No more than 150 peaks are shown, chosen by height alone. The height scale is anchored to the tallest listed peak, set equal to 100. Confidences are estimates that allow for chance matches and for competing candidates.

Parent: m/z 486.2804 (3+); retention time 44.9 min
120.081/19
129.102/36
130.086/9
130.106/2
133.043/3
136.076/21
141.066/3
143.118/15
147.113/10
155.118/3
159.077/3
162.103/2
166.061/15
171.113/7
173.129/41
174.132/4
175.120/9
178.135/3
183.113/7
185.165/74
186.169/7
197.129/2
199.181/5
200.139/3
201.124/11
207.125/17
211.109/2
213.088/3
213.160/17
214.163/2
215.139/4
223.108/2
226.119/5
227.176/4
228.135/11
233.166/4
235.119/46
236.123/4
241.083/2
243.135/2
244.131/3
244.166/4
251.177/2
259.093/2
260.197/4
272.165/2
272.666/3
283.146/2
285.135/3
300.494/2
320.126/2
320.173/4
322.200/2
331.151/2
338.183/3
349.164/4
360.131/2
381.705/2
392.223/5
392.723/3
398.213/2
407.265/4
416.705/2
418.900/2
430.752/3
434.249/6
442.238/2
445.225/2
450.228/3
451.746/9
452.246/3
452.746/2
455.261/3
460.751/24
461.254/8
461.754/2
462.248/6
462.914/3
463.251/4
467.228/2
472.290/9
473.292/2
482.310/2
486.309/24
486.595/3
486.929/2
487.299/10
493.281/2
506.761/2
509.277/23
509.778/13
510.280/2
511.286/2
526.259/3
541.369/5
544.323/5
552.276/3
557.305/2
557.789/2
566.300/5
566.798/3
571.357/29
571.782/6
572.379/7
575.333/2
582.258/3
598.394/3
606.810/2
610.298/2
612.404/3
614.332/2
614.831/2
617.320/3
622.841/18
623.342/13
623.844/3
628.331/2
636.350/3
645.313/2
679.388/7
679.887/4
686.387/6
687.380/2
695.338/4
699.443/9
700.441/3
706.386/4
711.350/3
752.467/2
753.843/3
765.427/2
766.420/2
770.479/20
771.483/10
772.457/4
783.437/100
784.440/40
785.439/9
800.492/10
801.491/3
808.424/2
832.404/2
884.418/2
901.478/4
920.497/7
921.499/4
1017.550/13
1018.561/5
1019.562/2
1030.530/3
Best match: VILNPHPDVPLSR, 0.99
Modified residues: none | Chemical formula: C66H109N19O18 | Calculated monoisotopic mass: 1455.8198 Da | Error: -0.3 ppm | Cleavages seen: 10 of 12
Peak annotations: 175.12 y1, 472.29 y4, 571.36 y5, 686.39 y6, 783.44 y7, 392.22 y7^2, 920.50 y8, 460.75 y8^2, 1017.55 y9, 509.28 y9^2, 566.30 y10^2, 622.84 y11^2, 679.39 y12^2, 213.16 b2, 493.28 b9^2, 455.26 y4-17, 228.14 y4-17^2, 765.43 y7-18, 451.75 y8-18^2, 557.79 y10-17^2, 614.33 y11-17^2, 185.17 a2, 173.13 internal LS-28, 183.11 internal LS-18, 197.13 internal VP, 199.18 internal IL-28, 201.12 internal LS, 207.13 internal PH-28, 213.09 internal PD, 227.18 internal IL, 235.12 internal PH, 349.16 internal NPH, 462.25 internal LNPH, 174.13 internal LS-28 13C, 186.17 a2 13C, 214.16 b2 13C, 236.12 internal PH 13C, 392.72 y7^2 13C, 452.25 y8-18^2 13C, 452.75 y8-18^2 13C2, 461.25 y8^2 13C, 461.75 y8^2 13C2, 463.25 internal LNPH 13C, 473.29 y4 13C, 509.78 y9^2 13C, 510.28 y9^2 13C2, 566.80 y10^2 13C, 614.83 y11-17^2 13C, 623.34 y11^2 13C, 623.84 y11^2 13C2, 679.89 y12^2 13C, 784.44 y7 13C, 785.44 y7 13C2, 921.50 y8 13C, 1018.56 y9 13C, 1019.56 y9 13C2

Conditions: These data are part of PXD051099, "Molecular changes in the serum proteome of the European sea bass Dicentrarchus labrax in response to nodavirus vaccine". Sample: Dicentrarchus labrax. Conditions of this sample: material: blood serum. The proteins underwent trypsin digestion. MS instrument: Orbitrap Exploris 480.